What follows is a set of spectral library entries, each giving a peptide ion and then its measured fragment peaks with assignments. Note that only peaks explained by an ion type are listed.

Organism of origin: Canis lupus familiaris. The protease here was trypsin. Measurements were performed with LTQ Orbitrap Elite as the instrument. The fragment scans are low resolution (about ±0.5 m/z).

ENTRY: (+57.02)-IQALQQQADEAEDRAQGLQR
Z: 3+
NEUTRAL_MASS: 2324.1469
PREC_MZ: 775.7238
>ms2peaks
Mz 299.18 Int 6.8 (b2+),
Mz 370.26 Int 7.9 (b3+),
Mz 483.24 Int 3.6 (b4+),
Mz 636.87 Int 3.7 (y11++),
Mz 730.08 Int 11.8 (y13++),
Mz 739.44 Int 2.4 (b6+),
Mz 793.97 Int 5.2 (y14++),
Mz 857.97 Int 15.9 (y15++),
Mz 867.57 Int 2.6 (b7+),
Mz 922.25 Int 22.6 (y16++),
Mz 978.73 Int 44.8 (y17++),
Mz 1014.31 Int 100.0 (y18++),
Mz 1078.24 Int 9.1 (y19++)
Estimated probability: 0.85